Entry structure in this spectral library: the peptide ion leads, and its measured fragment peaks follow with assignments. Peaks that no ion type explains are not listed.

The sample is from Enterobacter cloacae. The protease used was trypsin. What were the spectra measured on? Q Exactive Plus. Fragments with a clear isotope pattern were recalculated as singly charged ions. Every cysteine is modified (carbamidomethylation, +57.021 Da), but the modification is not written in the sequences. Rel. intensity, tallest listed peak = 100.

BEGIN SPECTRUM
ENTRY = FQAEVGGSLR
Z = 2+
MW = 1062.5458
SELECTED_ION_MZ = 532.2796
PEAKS
84.045;5 "imm. E-H2O" | 86.097;47 "imm. L/I" | 101.071;6 "imm. Q" | 102.056;7 "imm. E" | 120.081;82 "imm. F" | 158.093;4 "y(1)-NH3" | 175.119;20 "y(1)" | 183.113;3 "internal SL-H2O"
201.124;17 "internal SL" | 229.119;7 "internal EV" | 259.108;14 "b(2)-NH3" | 276.134;33 "b(2)" | 286.140;4 "internal EVG" | 288.203;4 "y(2)" | 347.172;9 "b(3)" | 432.257;4 "y(4)"
489.278;27 "y(5)" | 588.347;26 "y(6)" | 717.389;28 "y(7)" | 788.427;100 "y(8)" | 898.477;10 "y(9)-H2O" | 899.458;10 "y(9)-NH3"
END SPECTRUM
Confidence: firm

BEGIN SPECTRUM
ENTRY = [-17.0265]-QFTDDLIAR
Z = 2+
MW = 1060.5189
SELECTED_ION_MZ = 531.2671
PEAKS
74.061;43 "imm. T" | 84.045;13 "a(1)" | 86.097;100 "imm. L/I" | 88.040;4 "imm. D" | 101.072;5 "imm. Q" | 112.088;4 "imm. R-NH3" | 120.081;36 "imm. F" | 158.093;6 "y(1)-NH3"
175.120;45 "y(1)" | 189.088;6 "internal TD-CO" | 217.083;12 "internal TD" | 231.114;25 "a(2)" | 246.157;70 "y(2)" | 259.109;10 "b(2)" | 314.099;7 "internal TDD-H2O" | 332.109;23 "internal TDD"
342.145;4 "b(3)-H2O" | 359.242;55 "y(3)" | 360.157;16 "b(3)" | 457.172;6 "b(4)-H2O" | 472.326;43 "y(4)" | 475.181;4 "b(4)" | 572.199;21 "b(5)-H2O" | 587.353;58 "y(5)"
590.209;15 "b(5)" | 684.371;4 "y(6)-H2O" | 702.380;51 "y(6)" | 803.427;13 "y(7)"
END SPECTRUM
Confidence: firm

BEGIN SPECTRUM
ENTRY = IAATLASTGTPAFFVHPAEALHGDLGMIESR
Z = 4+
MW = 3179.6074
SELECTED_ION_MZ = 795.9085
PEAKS
244.129;2 "y(4)-NH3++" | 256.166;4 "b(3)" | 262.151;4 "y(2)" | 268.166;4 "internal ATL-H2O" | 286.176;2 "internal ATL" | 316.166;2 "internal PAF" | 329.219;2 "a(4)" | 339.203;8 "b(4)-H2O"
347.156;2 "internal STGT" | 357.213;8 "b(4)" | 384.201;1 "internal FVH" | 442.304;1 "a(5)" | 452.288;3 "b(5)-H2O" | 463.236;3 "internal PAFF" | 470.299;2 "b(5)" | 523.325;2 "b(6)-H2O"
562.304;3 "internal PAFFV" | 619.320;1 "internal PAEALH" | 692.339;4 "y(6)" | 699.362;6 "internal PAFFVH" | 805.426;6 "y(7)" | 920.452;2 "y(8)" | 977.472;12 "y(9)" | 1114.532;13 "y(10)"
1298.655;3 "y(12)" | 1320.658;4 "y(25)++" | 1498.732;3 "y(14)" | 1595.786;44 "y(15)" | 1714.834;8 "y(16)-H2O" | 1732.844;23 "y(16)" | 1831.910;9 "y(17)" | 1978.980;16 "y(18)"
2126.049;20 "y(19)" | 2197.089;9 "y(20)" | 2276.125;3 "y(21)-H2O" | 2294.138;100 "y(21)" | 2377.179;2 "y(22)-H2O" | 2395.192;3 "y(22)" | 2434.196;6 "y(23)-H2O" | 2452.213;7 "y(23)"
2535.234;2 "y(24)-H2O" | 2553.267;3 "y(24)" | 2622.280;5 "y(25)-H2O" | 2693.307;4 "y(26)-H2O"
END SPECTRUM
Confidence: firm

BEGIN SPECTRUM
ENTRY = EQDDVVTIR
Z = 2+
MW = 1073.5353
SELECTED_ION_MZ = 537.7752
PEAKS
84.045;45 "imm. E-H2O" | 86.097;99 "imm. L/I" | 101.072;19 "imm. Q" | 102.056;48 "a(1)" | 175.120;59 "y(1)" | 240.099;58 "b(2)-H2O" | 270.194;25 "y(2)-H2O" | 355.126;17 "b(3)-H2O"
389.252;71 "y(3)" | 470.154;43 "b(4)-H2O" | 488.322;100 "y(4)" | 587.389;47 "y(5)" | 702.415;31 "y(6)" | 817.444;90 "y(7)"
END SPECTRUM
Confidence: firm

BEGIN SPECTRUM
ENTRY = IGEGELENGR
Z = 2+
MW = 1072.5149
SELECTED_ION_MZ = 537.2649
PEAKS
84.045;4 "imm. E-H2O" | 86.097;100 "imm. L/I" | 102.056;12 "imm. E" | 143.119;7 "a(2)" | 158.093;3 "y(1)-NH3" | 159.077;4 "internal GE-CO" | 171.113;25 "b(2)" | 175.120;13 "y(1)"
187.072;12 "internal GE" | 232.141;6 "y(2)" | 244.094;5 "internal EN" | 300.156;5 "b(3)" | 346.185;14 "y(3)" | 373.135;3 "internal GEGE" | 471.720;2 "y(9)-H2O++" | 475.227;16 "y(4)"
588.312;28 "y(5)" | 717.356;9 "y(6)" | 774.377;43 "y(7)" | 885.401;2 "y(8)-H2O" | 903.420;20 "y(8)" | 942.438;3 "y(9)-H2O" | 943.420;2 "y(9)-NH3" | 960.441;74 "y(9)"
END SPECTRUM
Confidence: firm

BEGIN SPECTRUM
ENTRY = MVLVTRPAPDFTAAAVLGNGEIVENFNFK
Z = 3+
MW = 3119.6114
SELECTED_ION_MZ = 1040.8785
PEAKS
231.117;14 "b(2)" | 262.119;4 "internal NF" | 294.182;8 "y(2)" | 344.201;12 "b(3)" | 408.227;15 "y(3)" | 555.295;16 "y(4)" | 603.281;5 "internal PDFTAA" | 652.313;5 "y(5)-NH3"
664.858;13 "b(12)++" | 669.341;32 "y(5)" | 781.359;4 "y(6)-NH3" | 798.379;38 "y(6)" | 897.448;39 "y(7)" | 1010.532;27 "y(8)" | 1080.587;23 "b(10)" | 1139.584;12 "y(9)"
1196.602;31 "y(10)" | 1227.658;19 "b(11)" | 1293.613;5 "y(11)-NH3" | 1310.640;14 "y(11)" | 1310.700;43 "b(12)-H2O" | 1350.638;27 "y(12)-NH3" | 1367.662;100 "y(12)" | 1381.733;65 "b(13)-H2O"
1399.739;11 "b(13)" | 1452.774;11 "b(14)-H2O" | 1463.721;14 "y(13)-NH3" | 1470.780;86 "b(14)" | 1480.746;40 "y(13)" | 1523.813;7 "b(15)-H2O" | 1541.817;79 "b(15)" | 1562.794;5 "y(14)-NH3"
1579.817;13 "y(14)" | 1612.887;6 "a(16)" | 1640.882;39 "b(16)" | 1650.855;6 "y(15)" | 1753.965;14 "b(17)" | 1982.055;8 "b(20)"
END SPECTRUM
Confidence: firm